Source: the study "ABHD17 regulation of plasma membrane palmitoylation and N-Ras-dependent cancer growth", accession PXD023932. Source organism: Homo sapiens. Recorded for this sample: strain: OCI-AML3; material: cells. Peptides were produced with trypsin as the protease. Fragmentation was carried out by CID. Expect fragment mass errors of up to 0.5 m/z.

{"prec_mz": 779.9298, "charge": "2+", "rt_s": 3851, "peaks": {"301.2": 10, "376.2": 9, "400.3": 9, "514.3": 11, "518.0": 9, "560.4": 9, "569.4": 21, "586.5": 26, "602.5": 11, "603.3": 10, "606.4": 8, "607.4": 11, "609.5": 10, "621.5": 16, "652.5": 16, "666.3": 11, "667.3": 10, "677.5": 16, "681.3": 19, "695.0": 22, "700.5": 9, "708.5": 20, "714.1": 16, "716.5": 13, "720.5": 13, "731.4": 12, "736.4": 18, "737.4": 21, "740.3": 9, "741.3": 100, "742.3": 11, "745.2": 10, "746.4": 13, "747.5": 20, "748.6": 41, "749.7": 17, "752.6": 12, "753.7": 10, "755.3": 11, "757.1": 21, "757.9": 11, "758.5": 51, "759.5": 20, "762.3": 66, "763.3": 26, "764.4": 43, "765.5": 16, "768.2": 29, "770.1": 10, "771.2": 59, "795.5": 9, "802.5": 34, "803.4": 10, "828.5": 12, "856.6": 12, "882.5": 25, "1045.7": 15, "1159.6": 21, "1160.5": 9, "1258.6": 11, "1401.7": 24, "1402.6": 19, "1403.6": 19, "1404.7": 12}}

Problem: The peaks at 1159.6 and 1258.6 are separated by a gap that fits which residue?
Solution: That is a gap of 99.0, so it matches valine (V) (residue mass 99.1).

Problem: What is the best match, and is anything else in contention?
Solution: (tmt)-AVNYSSTGSSK(tmt) (0.99)

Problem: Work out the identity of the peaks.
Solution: y1 (376.2) | y4 (607.4) | y5 (708.5) | y6 (795.5) | y7 (882.5) | y8 (1045.7) | y9 (1159.6) | y10 (1258.6) | b1 (301.2) | b2 (400.3) | b3 (514.3) | b4 (677.5) | b5 (764.4) | b5-18 (746.4) | b5-17 (747.5) | parent-18^2 (771.2) | b5 isotope (765.5) | y9 isotope (1160.5)

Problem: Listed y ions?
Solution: y1, y4, y5, y6, y7, y8, y9 and y10.

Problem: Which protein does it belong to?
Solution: Transmembrane protein 106A (TMEM106A, Q96A25), residues 30 to 40.